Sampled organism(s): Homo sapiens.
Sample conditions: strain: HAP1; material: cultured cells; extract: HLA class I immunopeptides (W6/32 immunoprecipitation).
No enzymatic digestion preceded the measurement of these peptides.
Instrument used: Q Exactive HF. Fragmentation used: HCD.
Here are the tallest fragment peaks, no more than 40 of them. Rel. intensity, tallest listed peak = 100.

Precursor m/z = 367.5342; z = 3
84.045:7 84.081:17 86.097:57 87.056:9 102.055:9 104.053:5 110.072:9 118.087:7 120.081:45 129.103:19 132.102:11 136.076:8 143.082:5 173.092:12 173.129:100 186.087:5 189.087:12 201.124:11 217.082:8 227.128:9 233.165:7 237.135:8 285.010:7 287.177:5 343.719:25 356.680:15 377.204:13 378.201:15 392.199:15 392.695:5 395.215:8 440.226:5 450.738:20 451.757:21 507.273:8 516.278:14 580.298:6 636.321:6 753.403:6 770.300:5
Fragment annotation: {"173.129": "a(2)", "86.097": "immonium L/I", "120.081": "immonium F", "450.738": "y(8)++", "84.081": "immonium K-NH3", "377.204": "y(7)++", "201.124": "b(2)", "110.072": "immonium H", "87.056": "immonium N", "84.045": "immonium Q-NH3", "118.087": "y(1)", "753.403": "y(7)", "440.226": "y(4)", "186.087": "GQ internal"}
Proposed peptide: SLFGQKHNAV 0.99
Formula: C49H77N15O14 | Precursor mass error: +3.0 ppm | Share of listed intensity explained: 53% | Bond coverage: 4 of 9 | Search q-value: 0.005 | Taxon: Homo sapiens | Measured neutral mass: 1099.581 Da